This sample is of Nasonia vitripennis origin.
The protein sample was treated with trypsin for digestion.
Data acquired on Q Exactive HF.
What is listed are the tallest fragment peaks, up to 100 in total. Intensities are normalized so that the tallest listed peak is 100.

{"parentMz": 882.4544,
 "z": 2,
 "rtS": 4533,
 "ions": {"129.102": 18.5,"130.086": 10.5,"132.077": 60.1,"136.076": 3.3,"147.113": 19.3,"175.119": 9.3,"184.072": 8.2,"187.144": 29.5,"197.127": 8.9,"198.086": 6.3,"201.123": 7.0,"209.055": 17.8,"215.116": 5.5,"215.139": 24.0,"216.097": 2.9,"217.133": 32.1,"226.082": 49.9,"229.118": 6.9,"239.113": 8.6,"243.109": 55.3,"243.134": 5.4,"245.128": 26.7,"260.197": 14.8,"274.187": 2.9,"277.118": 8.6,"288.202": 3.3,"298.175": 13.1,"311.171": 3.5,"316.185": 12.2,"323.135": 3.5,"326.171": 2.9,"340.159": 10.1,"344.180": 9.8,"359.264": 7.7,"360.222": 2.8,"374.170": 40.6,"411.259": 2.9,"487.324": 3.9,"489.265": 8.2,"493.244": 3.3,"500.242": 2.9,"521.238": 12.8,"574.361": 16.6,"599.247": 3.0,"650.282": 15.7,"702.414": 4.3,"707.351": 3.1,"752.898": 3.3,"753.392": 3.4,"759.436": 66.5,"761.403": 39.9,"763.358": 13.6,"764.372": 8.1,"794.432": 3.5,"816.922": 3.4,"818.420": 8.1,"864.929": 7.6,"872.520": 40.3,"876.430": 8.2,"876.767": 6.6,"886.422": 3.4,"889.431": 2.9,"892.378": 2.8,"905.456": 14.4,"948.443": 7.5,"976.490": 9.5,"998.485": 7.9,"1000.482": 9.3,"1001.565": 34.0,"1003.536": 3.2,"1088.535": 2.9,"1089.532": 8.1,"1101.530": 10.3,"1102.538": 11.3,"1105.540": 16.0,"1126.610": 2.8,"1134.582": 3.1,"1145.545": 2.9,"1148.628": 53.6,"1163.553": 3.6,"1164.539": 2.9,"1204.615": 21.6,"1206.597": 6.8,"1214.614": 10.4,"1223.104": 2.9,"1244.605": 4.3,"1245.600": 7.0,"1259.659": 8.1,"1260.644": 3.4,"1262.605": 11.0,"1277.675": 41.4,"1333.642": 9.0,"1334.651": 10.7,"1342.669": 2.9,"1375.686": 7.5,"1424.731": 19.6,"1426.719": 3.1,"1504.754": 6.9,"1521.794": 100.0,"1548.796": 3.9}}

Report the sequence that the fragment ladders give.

Precursor: m/z 882.4544; charge: 2+; neutral mass: 1762.894 Da.

Series: y; read from: C-terminus; start: water plus a proton (19.018):
y1 147.113: +128.095 = K
y2 260.197: +113.084 = L/I
y3 359.264: +99.067 = V
y4 487.324: +128.060 = Q
y5 574.361: +87.037 = S
y6 702.414: +128.053 = Q
y7 759.436: +57.022 = G
y8 872.520: +113.084 = L/I
y9 1001.565: +129.045 = E
y10 1148.628: +147.063 = F
y11 1277.675: +129.047 = E
y12 1424.731: +147.056 = F
y13 1521.794: +97.063 = P
Last y ion to MH+: 242.11 = a gap that could be E + L/I, or N + Q

b series, N-terminal end first, starting from the mass of a proton (1.007):
b2 243.109: +242.102 = a gap that could be N + Q
b3 340.159: +97.050 = P
b(n) 892.378: +552.219 = a gap of unknown composition

Result: (242.102 Da)PFEFELGQSQVLK, incomplete where a mass is shown. L = Leu or Ile.

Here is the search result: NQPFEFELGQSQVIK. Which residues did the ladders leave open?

Gap 242.102 -> NQ (242.102)
Whole peptide: calculated 1762.889 Da, measured 1762.894.

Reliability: very high
Peak annotations:
m/z 147.113: y1
m/z 260.197: y2
m/z 359.264: y3
m/z 487.324: y4
m/z 574.361: y5
m/z 702.414: y6
m/z 759.436: y7
m/z 872.520: y8
m/z 1001.565: y9
m/z 1148.628: y10
m/z 1277.675: y11
m/z 1424.731: y12
m/z 1521.794: y13
m/z 761.403: y13^2
m/z 243.109: b2
m/z 340.159: b3
m/z 892.378: b7
m/z 129.102: y1-H2O
m/z 130.086: y1-NH3
m/z 1259.659: y11-H2O
m/z 1260.644: y11-NH3
m/z 816.922: y14-NH3^2
m/z 226.082: b2-NH3
m/z 323.135: b3-NH3
m/z 599.247: b5-NH3
m/z 215.116: a2
m/z 198.086: internal QS-H2O
m/z 216.097: internal QS
m/z 217.133: internal PF-CO
m/z 243.134: internal EL
m/z 245.128: internal PF
m/z 277.118: internal FE
m/z 374.170: internal PFE
m/z 521.238: internal PFEF
m/z 650.282: internal PFEFE
Likely also present: TITLEVEASDTIENVK (2+), giving b2 215.139, b3 316.185, y3 360.222, y4 489.265, y7 818.420, y8 905.456, y9 976.490, y10 1105.540, y12 1333.642